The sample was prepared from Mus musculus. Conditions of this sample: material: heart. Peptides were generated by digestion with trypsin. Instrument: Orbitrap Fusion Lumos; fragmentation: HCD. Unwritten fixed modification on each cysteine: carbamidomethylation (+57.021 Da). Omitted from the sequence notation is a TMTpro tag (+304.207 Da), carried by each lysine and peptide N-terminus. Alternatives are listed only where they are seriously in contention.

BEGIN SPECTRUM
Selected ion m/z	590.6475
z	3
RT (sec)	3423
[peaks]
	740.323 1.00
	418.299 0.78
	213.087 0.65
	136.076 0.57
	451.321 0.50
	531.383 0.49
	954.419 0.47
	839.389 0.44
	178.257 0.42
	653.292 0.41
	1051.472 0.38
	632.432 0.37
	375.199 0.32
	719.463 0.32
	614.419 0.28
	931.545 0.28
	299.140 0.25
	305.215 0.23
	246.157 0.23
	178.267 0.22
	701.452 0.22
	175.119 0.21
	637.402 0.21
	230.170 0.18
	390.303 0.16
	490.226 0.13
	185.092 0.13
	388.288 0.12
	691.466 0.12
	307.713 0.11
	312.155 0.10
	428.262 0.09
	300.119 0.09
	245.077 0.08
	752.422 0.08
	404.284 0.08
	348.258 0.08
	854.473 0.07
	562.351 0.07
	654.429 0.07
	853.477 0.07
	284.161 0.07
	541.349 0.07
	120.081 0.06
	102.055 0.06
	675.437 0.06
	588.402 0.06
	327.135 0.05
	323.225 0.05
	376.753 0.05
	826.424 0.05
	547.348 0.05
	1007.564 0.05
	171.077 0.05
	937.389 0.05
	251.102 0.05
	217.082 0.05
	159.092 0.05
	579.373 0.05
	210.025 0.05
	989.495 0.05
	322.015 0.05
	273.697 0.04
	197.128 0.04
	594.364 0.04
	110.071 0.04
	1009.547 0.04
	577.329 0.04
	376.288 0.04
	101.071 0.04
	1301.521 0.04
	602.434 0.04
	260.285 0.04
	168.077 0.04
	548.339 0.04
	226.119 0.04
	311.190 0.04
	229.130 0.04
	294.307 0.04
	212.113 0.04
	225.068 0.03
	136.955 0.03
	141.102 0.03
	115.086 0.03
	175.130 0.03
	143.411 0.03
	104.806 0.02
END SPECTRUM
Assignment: LLTSPDVSYDEAR (confidence 99%)
Modified residues: only the fixed ones
Error: +2.2 ppm
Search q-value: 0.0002
Species: Mus musculus
Observed mass: 1768.921 Da
Peaks accounted for:
m/z 102.055: imm(E)
m/z 136.076: imm(Y)
m/z 175.119: y1+
m/z 185.092: internal SP
m/z 213.087: internal PD
m/z 217.082: internal DE-CO
m/z 229.130: y2-NH3+
m/z 245.077: internal DE
m/z 246.157: y2+
m/z 251.102: internal SY
m/z 300.119: internal SPD
m/z 305.215: tag ion
m/z 312.155: internal PDV
m/z 375.199: y3+
m/z 390.303: a1+
m/z 418.299: b1+
m/z 490.226: y4+
m/z 531.383: b2+
m/z 614.419: b3-H2O+
m/z 632.432: b3+
m/z 653.292: y5+
m/z 691.466: a4+
m/z 701.452: b4-H2O+
m/z 719.463: b4+
m/z 740.323: y6+
m/z 839.389: y7+
m/z 931.545: b6+
m/z 937.389: y8-NH3+
m/z 954.419: y8+
m/z 1051.472: y9+